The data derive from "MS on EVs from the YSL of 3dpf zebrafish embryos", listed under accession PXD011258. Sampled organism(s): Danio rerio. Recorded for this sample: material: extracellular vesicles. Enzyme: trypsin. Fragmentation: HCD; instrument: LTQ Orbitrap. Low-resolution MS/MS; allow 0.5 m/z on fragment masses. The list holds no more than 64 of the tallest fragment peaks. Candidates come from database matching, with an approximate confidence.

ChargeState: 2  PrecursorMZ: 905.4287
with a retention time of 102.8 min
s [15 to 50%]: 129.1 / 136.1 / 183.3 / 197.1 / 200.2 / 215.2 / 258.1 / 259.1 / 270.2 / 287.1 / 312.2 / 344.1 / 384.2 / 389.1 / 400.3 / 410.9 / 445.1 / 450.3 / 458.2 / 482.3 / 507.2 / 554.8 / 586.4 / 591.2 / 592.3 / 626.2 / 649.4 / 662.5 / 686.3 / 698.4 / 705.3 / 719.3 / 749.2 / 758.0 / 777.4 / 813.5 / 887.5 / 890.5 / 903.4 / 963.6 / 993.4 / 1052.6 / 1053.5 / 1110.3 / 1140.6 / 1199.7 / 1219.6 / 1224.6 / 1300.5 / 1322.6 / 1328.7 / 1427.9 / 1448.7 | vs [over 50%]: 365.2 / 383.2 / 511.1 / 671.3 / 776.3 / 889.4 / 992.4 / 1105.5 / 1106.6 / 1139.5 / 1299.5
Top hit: [Gln->pyro-Glu]-QLSAQC[Carbamidomethyl]SYIGGC[Carbamidomethyl]LLEK
P(correct): 99%
Lower-ranked matches: none in contention
Mods: cyclisation to pyroglutamate on the N-terminus, carbamidomethylation on C6 and carbamidomethylation on C12 | Calculated monoisotopic mass: 1808.8437 Da | Mass error: -0.5 ppm | Share of listed intensity explained: 46% | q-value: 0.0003 | Measured neutral mass: 1808.843 Da
Peak labels: 129.1 (y1-H2O); 136.1 (immonium Y); 197.1 (a2); 258.1 (y2-H2O); 312.2 (b3); 365.2 (b4-H2O); 383.2 (b4); 384.2 (b4 13C); 389.1 (y3); 445.1 (y8^2); 511.1 (b5); 662.5 (y5); 671.3 (b6); 719.3 (y6); 776.3 (y7); 777.4 (y7 13C); 889.4 (y8); 890.5 (y8 13C); 903.4 (b8-H2O); 1052.6 (y9); 1053.5 (y9 13C); 1139.5 (y10); 1140.6 (y10 13C); 1299.5 (y11); 1300.5 (y11 13C)